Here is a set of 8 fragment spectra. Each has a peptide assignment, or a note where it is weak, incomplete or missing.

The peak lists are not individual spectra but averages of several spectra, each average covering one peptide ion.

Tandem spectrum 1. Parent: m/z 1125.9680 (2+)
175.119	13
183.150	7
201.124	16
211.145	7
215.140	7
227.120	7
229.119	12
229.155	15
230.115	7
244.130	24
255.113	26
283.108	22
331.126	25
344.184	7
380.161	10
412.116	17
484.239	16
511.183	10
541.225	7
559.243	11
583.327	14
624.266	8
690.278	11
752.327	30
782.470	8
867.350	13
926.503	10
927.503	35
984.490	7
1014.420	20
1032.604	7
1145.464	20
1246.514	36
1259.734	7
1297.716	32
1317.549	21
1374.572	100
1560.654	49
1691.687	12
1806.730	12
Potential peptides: {"DLSGADMWGATM[+15.9949]FDQLVC[+119.0041]R": 0.85}
Mods: oxidation on M12 and cysteinylation on C18; Elemental formula: C93H143N25O32S4
Peaks accounted for: 175.119 is y(1), 624.266 is y(9)²⁺, 229.119 is b(2), 559.243 is b(6), 690.278 is b(7), 541.225 is b(6)-H2O, 201.124 is a(2)

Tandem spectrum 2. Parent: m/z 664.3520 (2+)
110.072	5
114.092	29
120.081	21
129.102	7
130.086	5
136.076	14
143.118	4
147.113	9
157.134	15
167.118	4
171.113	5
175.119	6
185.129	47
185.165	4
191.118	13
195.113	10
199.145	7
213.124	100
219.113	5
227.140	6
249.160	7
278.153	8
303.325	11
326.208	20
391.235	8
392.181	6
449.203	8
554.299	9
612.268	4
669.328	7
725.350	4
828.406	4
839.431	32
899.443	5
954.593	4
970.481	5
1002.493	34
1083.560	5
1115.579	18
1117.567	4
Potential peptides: {"[+42.0106]-VALYGIDYLMK": 0.99}
Mods: acetylation on the N-terminus; Elemental formula: C63H98N12O17S
Peaks accounted for: 147.113 is y(1), 278.153 is y(2), 391.235 is y(3), 554.299 is y(4), 669.328 is y(5), 839.431 is y(7), 1002.493 is y(8), 1115.579 is y(9), 213.124 is b(2), 326.208 is b(3), 129.102 is y(1)-H2O, 130.086 is y(1)-NH3, 195.113 is b(2)-H2O, 114.092 is a(1), 185.129 is a(2), 143.118 is GI-CO internal, 171.113 is GI internal, 392.181 is IDY internal, 449.203 is YGID internal, 136.076 is imm Y

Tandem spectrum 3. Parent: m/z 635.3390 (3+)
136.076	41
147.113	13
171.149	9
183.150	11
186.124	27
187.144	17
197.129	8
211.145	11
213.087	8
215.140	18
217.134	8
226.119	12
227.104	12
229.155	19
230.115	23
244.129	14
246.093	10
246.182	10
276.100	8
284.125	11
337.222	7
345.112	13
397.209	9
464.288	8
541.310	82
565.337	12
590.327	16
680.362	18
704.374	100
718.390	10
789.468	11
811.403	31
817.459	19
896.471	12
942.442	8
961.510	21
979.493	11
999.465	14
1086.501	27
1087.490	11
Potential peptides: {"TISWPVGLAGGFQGSLTGR": 0.60}
Peaks accounted for: 590.327 is y(6), 718.390 is y(7), 979.493 is y(10), 215.140 is b(2), 961.510 is y(10)-H2O, 197.129 is b(2)-H2O, 187.144 is a(2)

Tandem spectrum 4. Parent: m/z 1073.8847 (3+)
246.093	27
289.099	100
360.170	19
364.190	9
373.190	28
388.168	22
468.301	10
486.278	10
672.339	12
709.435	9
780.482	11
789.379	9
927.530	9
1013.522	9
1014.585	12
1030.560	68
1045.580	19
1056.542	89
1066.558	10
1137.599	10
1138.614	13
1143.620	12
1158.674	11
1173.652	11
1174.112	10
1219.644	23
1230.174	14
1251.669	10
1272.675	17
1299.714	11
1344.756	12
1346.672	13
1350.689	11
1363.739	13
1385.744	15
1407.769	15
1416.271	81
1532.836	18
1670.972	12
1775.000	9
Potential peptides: {"M[+43.9898]NVPFQLADSALDKLFLEESFAAGLHALK": 0.90}
Mods: carboxylation on M1; Elemental formula: C147H227N35O44S
Peaks accounted for: 468.301 is y(4), 709.435 is y(7), 780.482 is y(8), 927.530 is y(9), 1014.585 is y(10), 1143.620 is y(11), 1272.675 is y(12), 1385.744 is y(13), 1532.836 is y(14), 1173.652 is y(22)²⁺, 1230.174 is y(23)²⁺, 1416.271 is y(26)²⁺, 1407.769 is y(26)-NH3²⁺, 373.190 is PFQ internal, 486.278 is PFQL internal, 672.339 is PFQLAD internal

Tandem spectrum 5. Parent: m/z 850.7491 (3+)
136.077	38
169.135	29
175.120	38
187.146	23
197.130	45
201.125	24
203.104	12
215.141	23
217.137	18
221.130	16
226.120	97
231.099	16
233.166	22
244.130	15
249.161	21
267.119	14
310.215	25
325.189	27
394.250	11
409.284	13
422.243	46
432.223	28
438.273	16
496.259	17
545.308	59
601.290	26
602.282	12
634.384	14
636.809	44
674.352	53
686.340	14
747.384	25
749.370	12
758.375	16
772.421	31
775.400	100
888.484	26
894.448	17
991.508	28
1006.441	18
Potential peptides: {"MYGHLKGEVADAVSGM[+15.9949]LTELQER": 0.99}
Mods: oxidation on M16; Elemental formula: C108H176N30O37S2
Peaks accounted for: 175.120 is y(1), 432.223 is y(3), 545.308 is y(4), 674.352 is y(5), 775.400 is y(6), 888.484 is y(7), 602.282 is b(5), 601.290 is b(11)²⁺, 636.809 is b(12)²⁺, 686.340 is b(13)²⁺, 758.375 is b(15)²⁺, 749.370 is b(15)-H2O²⁺, 267.119 is a(2), 187.146 is LT-CO internal, 197.130 is LT-H2O internal, 203.104 is TE-CO internal, 215.141 is LT internal, 226.120 is VSG-H2O internal, 231.099 is TE internal, 244.130 is VSG internal, 136.077 is imm Y

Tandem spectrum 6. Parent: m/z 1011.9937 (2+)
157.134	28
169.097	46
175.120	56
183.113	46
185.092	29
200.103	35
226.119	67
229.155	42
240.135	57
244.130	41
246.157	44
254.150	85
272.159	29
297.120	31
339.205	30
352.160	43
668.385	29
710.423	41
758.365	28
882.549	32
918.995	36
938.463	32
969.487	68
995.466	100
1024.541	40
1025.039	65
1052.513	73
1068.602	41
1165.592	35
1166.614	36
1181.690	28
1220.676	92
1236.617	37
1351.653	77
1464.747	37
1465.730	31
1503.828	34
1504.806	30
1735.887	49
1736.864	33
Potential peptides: {"EQGMLLDAINGSEYDVLR": 0.90}
Mods: none; Elemental formula: C86H139N23O31S
Peaks accounted for: 175.120 is y(1), 938.463 is y(8), 1052.513 is y(9), 1165.592 is y(10), 1236.617 is y(11), 1351.653 is y(12), 1464.747 is y(13), 297.120 is b(3)-H2O, 1166.614 is y(10) 13C, 1465.730 is y(13) 13C

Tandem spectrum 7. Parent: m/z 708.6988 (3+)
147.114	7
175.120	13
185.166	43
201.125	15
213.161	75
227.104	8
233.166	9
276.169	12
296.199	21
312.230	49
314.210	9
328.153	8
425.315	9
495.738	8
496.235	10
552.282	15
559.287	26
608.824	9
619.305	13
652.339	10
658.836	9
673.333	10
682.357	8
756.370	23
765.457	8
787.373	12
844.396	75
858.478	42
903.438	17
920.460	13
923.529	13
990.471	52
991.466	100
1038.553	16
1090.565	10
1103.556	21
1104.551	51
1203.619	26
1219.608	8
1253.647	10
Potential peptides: {"[+43.0058]-LKDLETQSQDGTFEKLTK": 0.70, "LK[+43.0058]DLETQSQDGTFEKLTK": 0.20}
Positional isomers that this scan does not fully resolve.
Peaks accounted for (top candidate): 147.114 is y(1), 765.457 is y(6), 923.529 is y(8), 1038.553 is y(9), 1253.647 is y(11), 920.460 is y(16)²⁺, 682.357 is y(12)-H2O²⁺

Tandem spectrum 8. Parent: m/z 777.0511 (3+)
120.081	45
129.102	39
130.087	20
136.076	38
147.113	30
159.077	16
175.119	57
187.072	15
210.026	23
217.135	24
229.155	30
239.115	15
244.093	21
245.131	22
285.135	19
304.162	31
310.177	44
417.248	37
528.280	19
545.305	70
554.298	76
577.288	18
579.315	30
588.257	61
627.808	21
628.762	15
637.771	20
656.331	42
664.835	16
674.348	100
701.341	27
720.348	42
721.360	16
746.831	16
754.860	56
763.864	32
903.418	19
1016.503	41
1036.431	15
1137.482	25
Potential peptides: {"GRMNELMALH[+15.9949]TGQSLEQIER": 0.75, "GRMNELM[+15.9949]ALHTGQSLEQIER": 0.15}
Positional isomers that this scan does not fully resolve.
Peaks accounted for (top candidate): 175.119 is y(1), 304.162 is y(2), 417.248 is y(3), 545.305 is y(4), 674.348 is y(5), 588.257 is b(5), 701.341 is b(6), 903.418 is b(8), 1016.503 is b(9), 528.280 is y(4)-NH3, 656.331 is y(5)-H2O

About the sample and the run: Biological source: Escherichia coli. Fragmentation was done with HCD.